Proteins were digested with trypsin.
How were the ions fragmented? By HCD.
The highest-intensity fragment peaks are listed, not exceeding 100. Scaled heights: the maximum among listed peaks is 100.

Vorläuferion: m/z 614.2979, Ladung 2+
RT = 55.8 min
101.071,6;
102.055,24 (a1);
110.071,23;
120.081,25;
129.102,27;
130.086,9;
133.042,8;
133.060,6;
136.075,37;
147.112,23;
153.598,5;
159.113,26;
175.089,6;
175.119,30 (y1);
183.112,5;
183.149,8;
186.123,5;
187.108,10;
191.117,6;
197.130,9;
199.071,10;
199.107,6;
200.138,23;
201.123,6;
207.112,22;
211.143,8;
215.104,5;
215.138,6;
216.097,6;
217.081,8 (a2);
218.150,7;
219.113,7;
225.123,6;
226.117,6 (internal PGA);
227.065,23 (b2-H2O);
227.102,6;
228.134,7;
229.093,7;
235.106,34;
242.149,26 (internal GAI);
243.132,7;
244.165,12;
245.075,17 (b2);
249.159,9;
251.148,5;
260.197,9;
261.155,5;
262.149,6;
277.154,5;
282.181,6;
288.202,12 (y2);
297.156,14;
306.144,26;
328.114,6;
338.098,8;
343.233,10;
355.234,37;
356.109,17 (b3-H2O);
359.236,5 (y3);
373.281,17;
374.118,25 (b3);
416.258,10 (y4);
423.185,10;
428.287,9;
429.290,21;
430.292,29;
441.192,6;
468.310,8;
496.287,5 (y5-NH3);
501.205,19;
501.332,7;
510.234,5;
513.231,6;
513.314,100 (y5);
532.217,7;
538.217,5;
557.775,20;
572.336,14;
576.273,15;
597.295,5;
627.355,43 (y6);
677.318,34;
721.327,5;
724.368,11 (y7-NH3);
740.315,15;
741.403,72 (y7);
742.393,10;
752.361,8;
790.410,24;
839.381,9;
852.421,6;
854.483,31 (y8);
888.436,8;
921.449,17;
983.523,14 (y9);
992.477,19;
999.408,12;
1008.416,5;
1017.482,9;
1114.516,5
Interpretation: EDELNNPGAIR
How sure: highly likely, 90%
PTMs: none | Formula: C50H82N16O20 | Calculated monoisotopic mass: 1226.5891 Da | Precursor error: -6.4 ppm | Explained intensity: 33% | Backbone bonds with an ion: 9 of 10 | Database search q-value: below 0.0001